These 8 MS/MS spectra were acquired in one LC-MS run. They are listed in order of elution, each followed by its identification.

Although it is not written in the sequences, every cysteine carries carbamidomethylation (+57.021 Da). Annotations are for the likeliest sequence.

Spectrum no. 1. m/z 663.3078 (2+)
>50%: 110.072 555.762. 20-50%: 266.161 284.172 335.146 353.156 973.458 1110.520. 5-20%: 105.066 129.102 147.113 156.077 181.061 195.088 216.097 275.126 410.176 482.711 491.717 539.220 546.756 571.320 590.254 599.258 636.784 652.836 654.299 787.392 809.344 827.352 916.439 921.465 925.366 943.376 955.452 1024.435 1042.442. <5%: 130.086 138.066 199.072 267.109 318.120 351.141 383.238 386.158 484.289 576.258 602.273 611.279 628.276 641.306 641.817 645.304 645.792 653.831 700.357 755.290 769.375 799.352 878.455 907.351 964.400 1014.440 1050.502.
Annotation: 147.113 is y1 | 284.172 is y2 | 383.238 is y3 | 484.289 is y4 | 571.320 is y5 | 700.357 is y6 | 787.392 is y7 | 916.439 is y8 | 973.458 is y9 | 1110.520 is y10 | 555.762 is y10++ | 216.097 is b2 | 353.156 is b3 | 410.176 is b4 | 539.220 is b5 | 755.290 is b7 | 943.376 is b9 | 1042.442 is b10 | 590.254 is b11++ | 129.102 is y1-H2O | 130.086 is y1-NH3 | 266.161 is y2-H2O | 769.375 is y7-H2O | 955.452 is y9-H2O | 546.756 is y10-H2O++ | 611.279 is y11-NH3++ | 199.072 is b2-NH3 | 335.146 is b3-H2O | 925.366 is b9-H2O | 1024.435 is b10-H2O | 654.299 is prec-H2O++ | 195.088 is int(HG) | 110.072 is Imm-H
Matches:
1. SQHGESESTVHK, 0.99
Matched intensity: 76%
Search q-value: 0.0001
Protein match: Filaggrin-2 (FLG2, Q5D862)
Location: 1906-1917
Observed mass: 1324.601 Da
Order not fixed by the main ion series: S1-Q2

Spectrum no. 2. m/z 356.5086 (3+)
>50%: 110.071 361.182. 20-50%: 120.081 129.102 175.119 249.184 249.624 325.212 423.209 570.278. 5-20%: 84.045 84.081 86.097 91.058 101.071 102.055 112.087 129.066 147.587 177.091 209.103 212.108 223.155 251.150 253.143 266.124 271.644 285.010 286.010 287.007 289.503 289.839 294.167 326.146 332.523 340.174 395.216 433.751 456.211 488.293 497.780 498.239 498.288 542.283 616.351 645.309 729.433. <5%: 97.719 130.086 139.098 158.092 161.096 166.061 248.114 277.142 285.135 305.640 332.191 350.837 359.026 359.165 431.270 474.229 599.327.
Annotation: 175.119 is y1 | 361.182 is y3 | 498.239 is y4 | 249.624 is y4++ | 645.309 is y5 | 456.211 is y7++ | 294.167 is b2 | 147.587 is b2++ | 423.209 is b3 | 212.108 is b3++ | 570.278 is b4 | 158.092 is y1-NH3 | 277.142 is b2-NH3 | 395.216 is a3 | 542.283 is a4 | 350.837 is prec-NH3+++ | 285.135 is int(FH) | 84.045 is Imm-E-H2O | 102.055 is Imm-E | 110.071 is Imm-H | 112.087 is Imm-R-NH3 | 120.081 is Imm-F
Matches:
1. RHEFHGER, 0.99
Matched intensity: 51%
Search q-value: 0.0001
Protein match: Septin-10 (SEPTIN10, Q9P0V9)
Location: 352-359
Observed mass: 1066.504 Da
Order not fixed by the main ion series: G6-E7
Likely interfering peptide: AGAHLQGGAKR, 3+, precursor 355.87. Ions: 129.066 is b2 | 431.270 is y4 | 488.293 is y5 | 616.351 is y6 | 729.433 is y7

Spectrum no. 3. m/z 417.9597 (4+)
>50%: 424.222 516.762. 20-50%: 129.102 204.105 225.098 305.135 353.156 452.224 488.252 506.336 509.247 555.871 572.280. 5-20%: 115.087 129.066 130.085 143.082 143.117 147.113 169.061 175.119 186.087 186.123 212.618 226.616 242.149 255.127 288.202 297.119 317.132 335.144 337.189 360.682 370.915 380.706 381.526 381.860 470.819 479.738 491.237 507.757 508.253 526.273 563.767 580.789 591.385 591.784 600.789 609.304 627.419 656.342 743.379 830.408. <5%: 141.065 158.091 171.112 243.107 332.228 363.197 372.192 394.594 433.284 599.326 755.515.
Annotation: 175.119 is y1 | 363.197 is y3 | 337.189 is y6++ | 380.706 is y7++ | 424.222 is y8++ | 488.252 is y9++ | 516.762 is y10++ | 580.789 is y11++ | 609.304 is y12++ | 225.098 is b2 | 353.156 is b3 | 452.224 is b4 | 226.616 is b4++ | 509.247 is b5 | 255.127 is b5++ | 158.091 is y1-NH3 | 599.326 is y5-NH3 | 656.342 is y6-NH3 | 743.379 is y7-NH3 | 372.192 is y7-NH3++ | 830.408 is y8-NH3 | 479.738 is y9-NH3++ | 507.757 is y10-H2O++ | 508.253 is y10-NH3++ | 572.280 is y11-NH3++ | 600.789 is y12-NH3++ | 335.144 is b3-H2O | 491.237 is b5-H2O | 186.087 is int(GQ) | 243.107 is int(GQG)
Matches:
1. HSQVGQGQSSGPRTSR, 0.99
Matched intensity: 59%
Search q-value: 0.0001
Protein match: Filaggrin (FLG, P20930)
Observed mass: 1667.810 Da
Order not fixed by the main ion series: H1-S2, G11-R13, T14-S15

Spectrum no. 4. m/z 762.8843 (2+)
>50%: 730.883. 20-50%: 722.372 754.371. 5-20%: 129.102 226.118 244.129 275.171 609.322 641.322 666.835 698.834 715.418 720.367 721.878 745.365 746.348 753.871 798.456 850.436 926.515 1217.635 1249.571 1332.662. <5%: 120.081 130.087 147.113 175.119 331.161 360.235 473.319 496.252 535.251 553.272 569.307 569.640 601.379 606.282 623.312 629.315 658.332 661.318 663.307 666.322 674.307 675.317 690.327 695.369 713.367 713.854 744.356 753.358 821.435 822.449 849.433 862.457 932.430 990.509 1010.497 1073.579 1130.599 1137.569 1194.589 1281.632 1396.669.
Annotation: 147.113 is y1 | 360.235 is y3 | 473.319 is y4 | 601.379 is y5 | 715.418 is y6 | 862.457 is y7 | 990.509 is y8 | 1137.569 is y9 | 1194.589 is y10 | 1281.632 is y11 | 641.322 is y11++ | 1396.669 is y12 | 698.834 is y12++ | 244.129 is b2 | 331.161 is b3 | 535.251 is b5 | 663.307 is b6 | 661.318 is b11++ | 129.102 is y1-H2O | 130.087 is y1-NH3 | 798.456 is y7-CH4SO | 926.515 is y8-CH4SO | 1073.579 is y9-CH4SO | 1130.599 is y10-CH4SO | 1217.635 is y11-CH4SO | 609.322 is y11-CH4SO++ | 1332.662 is y12-CH4SO | 666.835 is y12-CH4SO++ | 690.327 is y12-NH3++ | 226.118 is b2-H2O | 746.348 is b7-CH4SO | 730.883 is prec-CH4SO++ | 753.871 is prec-H2O++ | 754.371 is prec-NH3++ | 120.081 is Imm-F
Matches:
1. KDSGFQM[+15.9949]NQLRGK, 0.99
Matched intensity: 71%
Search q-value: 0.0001
Protein match: Serotransferrin (TF, P02787)
Location: 122-134
Observed mass: 1523.754 Da
Order not fixed by the main ion series: none

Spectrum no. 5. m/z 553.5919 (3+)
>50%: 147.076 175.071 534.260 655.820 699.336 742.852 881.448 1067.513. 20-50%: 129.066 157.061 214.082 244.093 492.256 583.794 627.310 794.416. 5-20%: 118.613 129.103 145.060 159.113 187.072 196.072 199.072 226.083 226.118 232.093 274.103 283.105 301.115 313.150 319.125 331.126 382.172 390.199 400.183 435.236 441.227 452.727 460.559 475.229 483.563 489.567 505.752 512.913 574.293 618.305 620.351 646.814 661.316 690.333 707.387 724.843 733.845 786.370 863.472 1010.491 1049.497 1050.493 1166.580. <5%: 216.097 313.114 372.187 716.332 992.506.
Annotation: 435.236 is y3 | 492.256 is y4 | 620.351 is y5 | 707.387 is y6 | 794.416 is y7 | 881.448 is y8 | 441.227 is y8++ | 1010.491 is y9 | 505.752 is y9++ | 1067.513 is y10 | 534.260 is y10++ | 1166.580 is y11 | 583.794 is y11++ | 627.310 is y12++ | 655.820 is y13++ | 699.336 is y14++ | 742.852 is y15++ | 786.370 is y16++ | 175.071 is b2 | 475.229 is y4-NH3 | 1049.497 is y10-H2O | 1050.493 is y10-NH3 | 618.305 is y12-H2O++ | 646.814 is y13-H2O++ | 690.333 is y14-H2O++ | 733.845 is y15-H2O++ | 157.061 is b2-H2O | 244.093 is b3-H2O | 331.126 is b4-H2O | 147.076 is a2 | 145.060 is int(SG) | 187.072 is int(GE) | 214.082 is int(SSG-H2O) | 232.093 is int(SSG) | 274.103 is int(GES) | 319.125 is int(SSSG) | 390.199 is int(SSSK)
Matches:
1. SSSSGSVGESSSKGPRY, 0.99
Matched intensity: 80%
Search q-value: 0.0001
Protein match: Keratin, type I cytoskeletal 10 (KRT10, P13645)
Location: 568-584
Observed mass: 1657.754 Da
Order not fixed by the main ion series: P15-Y17

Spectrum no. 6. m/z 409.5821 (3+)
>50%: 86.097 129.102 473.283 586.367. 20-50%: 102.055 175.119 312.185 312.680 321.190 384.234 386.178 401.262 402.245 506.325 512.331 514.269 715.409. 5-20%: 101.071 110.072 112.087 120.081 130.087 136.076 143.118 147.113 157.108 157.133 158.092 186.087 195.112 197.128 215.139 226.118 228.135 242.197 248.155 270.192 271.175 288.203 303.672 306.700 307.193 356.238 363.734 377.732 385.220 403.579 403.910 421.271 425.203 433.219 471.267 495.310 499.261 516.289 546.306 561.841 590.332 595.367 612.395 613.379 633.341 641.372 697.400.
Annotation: 175.119 is y1 | 288.203 is y2 | 402.245 is y3 | 473.283 is y4 | 586.367 is y5 | 715.409 is y6 | 270.192 is b2 | 384.234 is b3 | 512.331 is b4 | 641.372 is b5 | 321.190 is b5++ | 377.732 is b6++ | 157.108 is y1-H2O | 158.092 is y1-NH3 | 271.175 is y2-NH3 | 385.220 is y3-NH3 | 697.400 is y6-H2O | 248.155 is b4-NH3++ | 312.185 is b5-H2O++ | 312.680 is b5-NH3++ | 242.197 is a2 | 356.238 is a3 | 613.379 is a5 | 403.579 is prec-H2O+++ | 403.910 is prec-NH3+++ | 186.087 is int(AN) | 228.135 is int(IN) | 86.097 is Imm-L/I | 102.055 is Imm-E | 112.087 is Imm-R-NH3
Matches:
1. RINKELANIR, 0.99
Matched intensity: 63%
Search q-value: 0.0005
Observed mass: 1225.724 Da
Order not fixed by the main ion series: R1-I2

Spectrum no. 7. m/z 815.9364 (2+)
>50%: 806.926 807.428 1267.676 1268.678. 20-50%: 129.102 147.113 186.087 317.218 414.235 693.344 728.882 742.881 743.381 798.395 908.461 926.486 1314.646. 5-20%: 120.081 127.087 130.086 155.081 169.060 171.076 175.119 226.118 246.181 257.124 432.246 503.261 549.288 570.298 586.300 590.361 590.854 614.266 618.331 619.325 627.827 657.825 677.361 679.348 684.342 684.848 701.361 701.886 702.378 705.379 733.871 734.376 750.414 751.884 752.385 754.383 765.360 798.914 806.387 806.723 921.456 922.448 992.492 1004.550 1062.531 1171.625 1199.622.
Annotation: 147.113 is y1 | 246.181 is y2 | 317.218 is y3 | 432.246 is y4 | 705.379 is y7 | 701.886 is y14++ | 750.414 is y15++ | 614.266 is b6 | 798.395 is b8 | 926.486 is b9 | 1199.622 is b12 | 1314.646 is b13 | 657.825 is b13++ | 693.344 is b14++ | 742.881 is b15++ | 129.102 is y1-H2O | 130.086 is y1-NH3 | 414.235 is y4-H2O | 684.342 is b14-H2O++ | 733.871 is b15-H2O++ | 1171.625 is a12 | 806.926 is prec-H2O++ | 807.428 is prec-NH3++ | 127.087 is int(PG-CO) | 155.081 is int(PG) | 684.848 is b14-H2O++ M+1 | 734.376 is b15-H2O++ M+1 | 743.381 is b15++ M+1
Matches:
1. MPGGRDALKSSVDAVK, 0.99
Matched intensity: 50%
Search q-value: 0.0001
Protein match: Collagen alpha-1(VI) chain (COL6A1, P12109)
Location: 106-121
Observed mass: 1629.858 Da
Order not fixed by the main ion series: G3-D6, A7-L8, S10-V12

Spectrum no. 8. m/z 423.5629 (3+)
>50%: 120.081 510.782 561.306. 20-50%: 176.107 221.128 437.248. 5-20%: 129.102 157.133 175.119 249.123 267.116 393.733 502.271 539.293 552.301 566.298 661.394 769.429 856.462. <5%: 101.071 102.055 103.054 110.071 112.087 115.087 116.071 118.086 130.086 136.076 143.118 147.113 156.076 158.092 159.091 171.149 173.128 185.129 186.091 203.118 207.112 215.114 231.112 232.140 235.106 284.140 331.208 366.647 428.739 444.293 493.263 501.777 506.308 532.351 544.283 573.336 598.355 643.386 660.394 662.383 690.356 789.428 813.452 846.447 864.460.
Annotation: 175.119 is y1 | 232.140 is y2 | 331.208 is y3 | 444.293 is y4 | 573.336 is y5 | 393.733 is y7++ | 437.248 is y8++ | 510.782 is y9++ | 561.306 is y10++ | 249.123 is b2 | 158.092 is y1-NH3 | 215.114 is y2-NH3 | 769.429 is y7-NH3 | 856.462 is y8-NH3 | 428.739 is y8-NH3++ | 501.777 is y9-H2O++ | 502.271 is y9-NH3++ | 552.301 is y10-H2O++ | 231.112 is b2-H2O | 221.128 is a2 | 207.112 is int(FS-CO) | 235.106 is int(FS) | 102.055 is Imm-E | 112.087 is Imm-R-NH3 | 120.081 is Imm-F
Matches:
1. FTFSGRELVGR, 0.99
Matched intensity: 73%
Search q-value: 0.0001
Protein match: Neuroblast differentiation-associated protein AHNAK (AHNAK, Q09666)
Location: 5666-5676
Observed mass: 1267.667 Da
Order not fixed by the main ion series: G5-R6

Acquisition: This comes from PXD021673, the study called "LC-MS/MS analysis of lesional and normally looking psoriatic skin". Material from Homo sapiens was analysed. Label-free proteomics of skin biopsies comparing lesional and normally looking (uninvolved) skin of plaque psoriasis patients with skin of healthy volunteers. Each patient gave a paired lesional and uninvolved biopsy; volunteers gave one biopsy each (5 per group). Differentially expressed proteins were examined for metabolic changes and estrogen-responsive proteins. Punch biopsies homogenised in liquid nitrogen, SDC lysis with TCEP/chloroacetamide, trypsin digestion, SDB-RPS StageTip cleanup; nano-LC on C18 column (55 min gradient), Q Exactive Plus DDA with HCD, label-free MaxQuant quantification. Sample conditions: material: healthy skin; clinical group: healthy volunteer. Proteolytic enzyme: trypsin. MS/MS fragmentation: HCD.